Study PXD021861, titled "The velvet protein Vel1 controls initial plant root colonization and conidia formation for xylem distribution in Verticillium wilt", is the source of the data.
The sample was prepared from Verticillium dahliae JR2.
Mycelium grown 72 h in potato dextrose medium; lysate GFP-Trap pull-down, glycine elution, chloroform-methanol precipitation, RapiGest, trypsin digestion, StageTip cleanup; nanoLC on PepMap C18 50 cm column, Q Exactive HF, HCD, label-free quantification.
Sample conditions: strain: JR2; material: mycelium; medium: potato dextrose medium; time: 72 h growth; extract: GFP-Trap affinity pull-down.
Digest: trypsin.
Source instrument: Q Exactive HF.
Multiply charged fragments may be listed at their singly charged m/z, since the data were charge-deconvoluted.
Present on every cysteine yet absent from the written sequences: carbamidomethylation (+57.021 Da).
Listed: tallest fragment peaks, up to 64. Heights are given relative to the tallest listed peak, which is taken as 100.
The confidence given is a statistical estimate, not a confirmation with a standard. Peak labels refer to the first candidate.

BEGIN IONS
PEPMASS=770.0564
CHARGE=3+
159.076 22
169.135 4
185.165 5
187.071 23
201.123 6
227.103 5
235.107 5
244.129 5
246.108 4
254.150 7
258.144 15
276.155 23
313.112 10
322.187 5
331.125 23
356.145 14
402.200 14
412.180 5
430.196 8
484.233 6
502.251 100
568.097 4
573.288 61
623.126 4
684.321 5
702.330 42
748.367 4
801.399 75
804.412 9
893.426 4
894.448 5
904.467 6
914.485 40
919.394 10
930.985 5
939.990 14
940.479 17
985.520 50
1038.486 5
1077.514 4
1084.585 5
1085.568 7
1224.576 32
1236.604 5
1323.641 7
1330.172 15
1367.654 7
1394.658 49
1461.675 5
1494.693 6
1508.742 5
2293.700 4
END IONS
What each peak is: 276.155 y(2) +EK | 502.251 y(4) +PE | 573.288 y(5) +A | 702.330 y(6) +E | 801.399 y(7) +V | 914.485 y(8) +I | 985.520 y(9) +A | 1084.585 y(10) +V | 804.412 y(15)²⁺ | 904.467 y(17)²⁺ +SL | 939.990 y(18)²⁺ +A | 187.071 b(2) +DA | 331.125 b(4) +SG | 430.196 b(5) +V | 1224.576 b(13) | 1323.641 b(14) +V | 258.144 y(2)-H2O | 684.321 y(6)-H2O | 930.985 y(18)-H2O²⁺ | 313.112 b(4)-H2O | 412.180 b(5)-H2O | 159.076 a(2) | 246.108 a(3) | 402.200 a(5) | 201.123 int SL | 227.103 int PE | 244.129 int SGV | 356.145 int PEE
Leading candidate: DASGVASLLGTTEVAIVEAPEEK + a sodium ion in place of a proton (+21.982 Da) (site open), fairly high